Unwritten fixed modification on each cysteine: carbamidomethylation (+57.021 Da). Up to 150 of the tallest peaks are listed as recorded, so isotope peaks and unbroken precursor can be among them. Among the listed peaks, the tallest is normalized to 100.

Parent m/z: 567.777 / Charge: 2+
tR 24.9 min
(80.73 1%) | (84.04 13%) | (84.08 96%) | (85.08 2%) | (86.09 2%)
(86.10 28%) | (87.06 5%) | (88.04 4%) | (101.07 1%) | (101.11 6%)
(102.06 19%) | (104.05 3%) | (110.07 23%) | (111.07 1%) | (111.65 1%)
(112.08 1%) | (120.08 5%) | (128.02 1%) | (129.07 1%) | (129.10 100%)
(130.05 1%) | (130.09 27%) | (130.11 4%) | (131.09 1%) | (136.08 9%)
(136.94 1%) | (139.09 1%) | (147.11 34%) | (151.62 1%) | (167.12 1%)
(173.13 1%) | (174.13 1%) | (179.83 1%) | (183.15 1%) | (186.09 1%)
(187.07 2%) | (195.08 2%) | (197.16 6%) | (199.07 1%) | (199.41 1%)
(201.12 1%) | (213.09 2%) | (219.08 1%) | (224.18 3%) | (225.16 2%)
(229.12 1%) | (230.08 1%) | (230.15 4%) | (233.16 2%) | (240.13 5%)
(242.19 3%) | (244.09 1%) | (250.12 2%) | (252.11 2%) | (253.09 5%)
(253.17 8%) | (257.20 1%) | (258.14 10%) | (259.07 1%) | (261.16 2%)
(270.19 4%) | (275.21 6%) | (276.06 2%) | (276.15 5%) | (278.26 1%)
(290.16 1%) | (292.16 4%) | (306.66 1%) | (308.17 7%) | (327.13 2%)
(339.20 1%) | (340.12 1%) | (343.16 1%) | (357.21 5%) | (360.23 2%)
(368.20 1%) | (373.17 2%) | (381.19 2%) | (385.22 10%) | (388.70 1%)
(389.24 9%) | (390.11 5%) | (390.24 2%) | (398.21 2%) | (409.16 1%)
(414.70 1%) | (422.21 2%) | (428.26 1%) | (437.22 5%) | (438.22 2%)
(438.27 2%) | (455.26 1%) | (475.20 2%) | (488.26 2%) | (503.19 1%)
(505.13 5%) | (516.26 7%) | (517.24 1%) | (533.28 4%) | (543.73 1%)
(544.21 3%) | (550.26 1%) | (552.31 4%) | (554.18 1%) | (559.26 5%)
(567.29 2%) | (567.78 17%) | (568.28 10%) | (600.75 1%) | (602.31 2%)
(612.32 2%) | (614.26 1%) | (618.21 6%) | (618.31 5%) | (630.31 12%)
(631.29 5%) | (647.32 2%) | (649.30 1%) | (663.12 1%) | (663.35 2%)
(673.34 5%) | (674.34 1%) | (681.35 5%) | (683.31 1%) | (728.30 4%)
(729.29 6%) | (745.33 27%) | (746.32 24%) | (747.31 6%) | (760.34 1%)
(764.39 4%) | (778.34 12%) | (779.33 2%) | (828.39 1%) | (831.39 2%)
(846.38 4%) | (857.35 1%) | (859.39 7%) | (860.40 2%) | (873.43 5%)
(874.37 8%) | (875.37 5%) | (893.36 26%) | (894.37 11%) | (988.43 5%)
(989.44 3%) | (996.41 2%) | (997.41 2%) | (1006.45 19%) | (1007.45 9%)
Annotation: 147.11: y1+ +K, 276.15: y2+ +E, 389.24: y3+ +L, 618.31: y6+ +GGD, 778.34: y7+ +C, 893.36: y8+ +D, 1006.45: y9+ +L, 242.19: b2+ +KL, 357.21: b3+ +D, 517.24: b4+ +C, 631.29: b6+ +GG, 746.32: b7+ +D, 859.39: b8+ +L, 988.43: b9+ +E, 129.10: y1-H2O+, 130.09: y1-NH3+, 258.14: y2-H2O+, 224.18: b2-H2O+, 225.16: b2-NH3+, 339.20: b3-H2O+, 614.26: b6-NH3+, 728.30: b7-H2O+, 729.29: b7-NH3+, 101.11: a1+, 559.26: prec-NH3++, 567.78: prec++, 230.08: GGD internal, 343.16: GGDL internal, 390.11: DCGG internal, 84.04: immonium E-H2O, 84.08: immonium K-NH3, 86.10: immonium L/I, 88.04: immonium D, 102.06: immonium E, 85.08: immonium K-NH3 isotope, 130.11: y1-H2O+ isotope, 131.09: y1-NH3+ isotope, 390.24: y3+ isotope, 568.28: prec++ isotope, 779.33: y7+ isotope, 860.40: b8+ isotope, 894.37: y8+ isotope, 989.44: b9+ isotope, 1007.45: y9+ isotope
Ranked matches: {"KLDCGGDLEK": "very high"}
PTMs: only the fixed ones
Molecular formula: C46H79N13O18S
Matched intensity: 63%
Cleavages seen: 8 of 9
Protein: Uncharacterized protein (MEDL_50208, A0A8S3TVX0)
Precursor neutral mass: 1133.539 Da
Residues whose order the peaks leave open: none

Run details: Source organism: Mytilus edulis. The study tests how isolated mitochondria of the blue mussel respond to acute hypoxia-reoxygenation stress (10 min anoxia then 15 min reoxygenation) compared with normoxic controls. Enriched mitochondrial phosphoproteins were analysed by label-free LC-MS/MS in five biological replicates per condition. Experimental condition: material: digestive gland mitochondria; extract: phosphoprotein enrichment; treatment: hypoxia-reoxygenation (10 min anoxia, 15 min reoxygenation). The proteins had been digested by trypsin. The mass spectrometer was Q Exactive.